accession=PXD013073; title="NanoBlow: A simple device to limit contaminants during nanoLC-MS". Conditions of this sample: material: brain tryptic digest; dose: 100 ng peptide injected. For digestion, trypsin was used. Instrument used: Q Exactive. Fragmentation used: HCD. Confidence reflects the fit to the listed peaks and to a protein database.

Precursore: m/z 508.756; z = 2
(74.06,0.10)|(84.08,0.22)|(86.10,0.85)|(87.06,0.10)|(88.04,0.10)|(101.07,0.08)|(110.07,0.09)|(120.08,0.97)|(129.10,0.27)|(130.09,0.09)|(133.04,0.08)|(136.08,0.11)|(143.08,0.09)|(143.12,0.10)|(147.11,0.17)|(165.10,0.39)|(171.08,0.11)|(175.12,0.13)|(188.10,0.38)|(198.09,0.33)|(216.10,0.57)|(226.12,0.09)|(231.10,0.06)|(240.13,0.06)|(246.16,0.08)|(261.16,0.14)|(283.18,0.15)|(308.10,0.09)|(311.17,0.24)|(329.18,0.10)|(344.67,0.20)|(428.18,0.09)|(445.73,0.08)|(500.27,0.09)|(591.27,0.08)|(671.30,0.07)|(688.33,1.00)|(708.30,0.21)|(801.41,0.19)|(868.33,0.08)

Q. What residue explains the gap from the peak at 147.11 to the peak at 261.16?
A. The gap is 114.05, which matches asparagine (N), residue mass 114.04.

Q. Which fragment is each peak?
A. y6+ (688.33), immonium L/I (86.10), b2+ (216.10), a2+ (188.10), b2-H2O+ (198.09), y1-H2O+ (129.10), b3-H2O+ (311.17), immonium K-NH3 (84.08), y6++ (344.67), y7+ (801.41), y1+ (147.11), y2+ (261.16), b3+ (329.18), immonium T (74.06), a1+ (87.06), y1-NH3+ (130.09), int PSNE (428.18), y5+ (591.27), y6-NH3+ (671.30)

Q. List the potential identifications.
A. NTLPSNENK
How sure: near certain, 99%

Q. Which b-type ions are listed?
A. b2 and b3.

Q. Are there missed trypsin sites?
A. It has none.

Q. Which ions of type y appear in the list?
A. y1, y2, y5, y6 and y7.